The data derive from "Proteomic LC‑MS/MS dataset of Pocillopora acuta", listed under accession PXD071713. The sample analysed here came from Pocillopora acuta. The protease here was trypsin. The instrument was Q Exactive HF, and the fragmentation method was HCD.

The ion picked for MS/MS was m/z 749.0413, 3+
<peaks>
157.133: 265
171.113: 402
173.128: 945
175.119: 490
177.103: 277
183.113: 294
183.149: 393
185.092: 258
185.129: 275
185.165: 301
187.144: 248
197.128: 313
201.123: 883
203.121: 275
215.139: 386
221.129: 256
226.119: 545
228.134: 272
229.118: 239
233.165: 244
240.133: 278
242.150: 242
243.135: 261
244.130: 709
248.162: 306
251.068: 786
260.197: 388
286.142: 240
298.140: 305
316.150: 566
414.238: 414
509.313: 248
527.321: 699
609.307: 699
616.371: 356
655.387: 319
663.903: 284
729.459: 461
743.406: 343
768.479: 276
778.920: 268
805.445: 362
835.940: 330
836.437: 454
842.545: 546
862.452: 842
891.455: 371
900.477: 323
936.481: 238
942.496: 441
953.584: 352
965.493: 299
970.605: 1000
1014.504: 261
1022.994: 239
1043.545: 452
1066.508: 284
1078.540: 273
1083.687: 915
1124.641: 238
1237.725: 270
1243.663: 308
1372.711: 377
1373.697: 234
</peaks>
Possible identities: {"LSDMQNAIESLTHSVNSVATK": "99%"}
Formula: C93H157N27O35S; Calculated mass: 2244.1056 Da; Bond coverage: 12 of 20; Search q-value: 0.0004; From protein: L-type lectin-like domain-containing protein (PMEA_00035293, A0AAU9W3W3); Position in protein: 413-433; Residues whose order the peaks leave open: M4-Q5, S10-L11, S14-A19, T20-K21
Explained peaks:
* 248.162 = y2
* 805.445 = y8
* 942.496 = y9
* 1043.545 = y10
* 1243.663 = y12
* 1372.711 = y13
* 743.406 = y14++
* 778.920 = y15++
* 835.940 = y16++
* 965.493 = y18++
* 1022.994 = y19++
* 1066.508 = y20++
* 201.123 = b2
* 316.150 = b3
* 891.455 = y17-NH3++
* 1014.504 = y19-NH3++
* 183.113 = b2-H2O
* 298.140 = b3-H2O
* 173.128 = a2
* 836.437 = y16++ 13C
Probably mixed in: VADKIQLIENLLK [z=2] - b2 171.113, y2 260.197, b3 286.142, b4 414.238, b5 527.321, y5 616.371